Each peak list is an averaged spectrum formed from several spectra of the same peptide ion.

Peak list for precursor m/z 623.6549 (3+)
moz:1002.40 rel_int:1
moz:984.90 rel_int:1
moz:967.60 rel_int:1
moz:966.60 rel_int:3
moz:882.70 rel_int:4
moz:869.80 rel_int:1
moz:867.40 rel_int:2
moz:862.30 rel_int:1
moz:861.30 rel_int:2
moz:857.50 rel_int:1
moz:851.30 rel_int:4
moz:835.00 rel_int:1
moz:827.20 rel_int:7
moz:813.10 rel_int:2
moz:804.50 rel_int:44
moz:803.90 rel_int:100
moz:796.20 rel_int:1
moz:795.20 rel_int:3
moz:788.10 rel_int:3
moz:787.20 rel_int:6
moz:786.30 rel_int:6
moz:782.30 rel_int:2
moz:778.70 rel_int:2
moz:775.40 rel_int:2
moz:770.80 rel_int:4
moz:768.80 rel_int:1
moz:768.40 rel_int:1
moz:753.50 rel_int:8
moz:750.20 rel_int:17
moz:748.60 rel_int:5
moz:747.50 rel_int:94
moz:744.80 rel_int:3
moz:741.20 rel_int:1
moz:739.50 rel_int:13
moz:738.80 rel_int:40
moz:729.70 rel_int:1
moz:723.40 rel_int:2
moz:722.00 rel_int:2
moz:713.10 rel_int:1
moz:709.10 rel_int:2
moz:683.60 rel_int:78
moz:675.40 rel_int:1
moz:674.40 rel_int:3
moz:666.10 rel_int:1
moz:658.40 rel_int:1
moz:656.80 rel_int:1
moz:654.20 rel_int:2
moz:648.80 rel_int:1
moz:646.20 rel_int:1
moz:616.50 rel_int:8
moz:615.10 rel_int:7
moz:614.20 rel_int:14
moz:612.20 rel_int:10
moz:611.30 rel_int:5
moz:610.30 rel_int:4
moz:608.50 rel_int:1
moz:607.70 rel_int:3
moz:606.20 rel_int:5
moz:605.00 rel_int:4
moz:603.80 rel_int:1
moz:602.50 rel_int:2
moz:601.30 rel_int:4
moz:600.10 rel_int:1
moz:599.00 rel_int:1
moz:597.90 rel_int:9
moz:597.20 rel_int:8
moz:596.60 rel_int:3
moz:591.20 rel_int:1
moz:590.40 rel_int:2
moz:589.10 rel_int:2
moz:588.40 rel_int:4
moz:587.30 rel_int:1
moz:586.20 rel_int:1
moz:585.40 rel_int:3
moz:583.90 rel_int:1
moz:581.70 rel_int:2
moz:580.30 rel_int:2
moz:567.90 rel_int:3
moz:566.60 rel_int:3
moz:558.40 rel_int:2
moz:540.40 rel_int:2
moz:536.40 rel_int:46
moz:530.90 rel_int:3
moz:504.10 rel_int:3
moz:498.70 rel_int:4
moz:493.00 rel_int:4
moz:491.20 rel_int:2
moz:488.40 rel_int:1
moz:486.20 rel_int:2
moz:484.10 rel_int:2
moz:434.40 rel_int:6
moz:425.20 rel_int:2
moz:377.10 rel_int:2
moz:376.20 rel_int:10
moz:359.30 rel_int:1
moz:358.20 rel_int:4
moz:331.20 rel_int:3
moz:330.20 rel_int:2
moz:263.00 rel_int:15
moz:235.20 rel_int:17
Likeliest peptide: DFLQDGNIVEIHVQNK
Estimated confidence: almost certain, 99%
Monoisotopic mass: 1867.9428 Da
Share of listed intensity explained: 52%
Protein match: Probable translation initiation factor, mitochondrial (SPBC18E5.13, Q76PC7)
Location: 165-180
Organism: Schizosaccharomyces pombe
Peak labels: 867.40 y7; 966.60 y8; 540.40 y9²⁺; 597.20 y10²⁺; 683.60 y12²⁺; 747.50 y13²⁺; 803.90 y14²⁺; 536.40 y14³⁺; 263.00 b2; 376.20 b3; 358.20 b3-H2O; 601.30 b5-H2O; 235.20 a2; 377.10 b3+i; 967.60 y8+i

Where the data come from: The sample is from Schizosaccharomyces pombe. The fragmentation method was CID. Fragments were measured at unit resolution, so match them within 0.5 m/z.